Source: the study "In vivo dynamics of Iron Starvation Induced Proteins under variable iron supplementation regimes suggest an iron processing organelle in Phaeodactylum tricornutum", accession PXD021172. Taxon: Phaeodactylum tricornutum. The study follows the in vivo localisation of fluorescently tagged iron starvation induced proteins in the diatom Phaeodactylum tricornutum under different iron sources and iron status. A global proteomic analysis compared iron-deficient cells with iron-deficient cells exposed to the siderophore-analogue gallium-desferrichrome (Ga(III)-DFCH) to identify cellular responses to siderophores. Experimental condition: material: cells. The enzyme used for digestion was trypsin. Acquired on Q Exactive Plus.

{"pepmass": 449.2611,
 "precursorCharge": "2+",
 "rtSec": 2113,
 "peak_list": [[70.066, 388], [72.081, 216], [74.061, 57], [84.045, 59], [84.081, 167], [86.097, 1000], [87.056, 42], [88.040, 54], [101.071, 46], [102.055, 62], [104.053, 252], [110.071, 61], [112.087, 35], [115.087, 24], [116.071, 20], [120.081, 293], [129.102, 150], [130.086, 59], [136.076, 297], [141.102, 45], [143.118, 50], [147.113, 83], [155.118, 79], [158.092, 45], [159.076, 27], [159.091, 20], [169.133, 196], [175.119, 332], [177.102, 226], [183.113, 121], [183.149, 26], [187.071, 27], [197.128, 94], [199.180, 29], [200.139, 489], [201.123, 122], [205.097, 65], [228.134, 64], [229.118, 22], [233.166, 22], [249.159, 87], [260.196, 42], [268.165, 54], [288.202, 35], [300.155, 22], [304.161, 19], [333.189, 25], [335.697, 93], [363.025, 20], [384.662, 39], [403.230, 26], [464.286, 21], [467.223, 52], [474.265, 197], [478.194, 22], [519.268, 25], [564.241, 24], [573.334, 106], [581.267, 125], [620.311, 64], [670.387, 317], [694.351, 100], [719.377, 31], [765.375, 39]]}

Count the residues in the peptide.
It contains 8 residues.

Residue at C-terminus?
Arginine, written R.

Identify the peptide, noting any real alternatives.
NLPVALDR
ID confidence: high, 99%

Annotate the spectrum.
70.066 = immonium P, 72.081 = immonium V, 86.097 = immonium L/I, 87.056 = a1+, 88.040 = immonium D, 112.087 = immonium R-NH3, 158.092 = y1-NH3+, 169.133 = PV-CO internal, 175.119 = y1+, 197.128 = PV internal, 200.139 = a2+, 201.123 = LD-CO internal, 228.134 = b2+, 229.118 = LD internal, 268.165 = PVA internal, 300.155 = ALD internal, 335.697 = y6++, 403.230 = y3+, 474.265 = y4+, 573.334 = y5+, 670.387 = y6+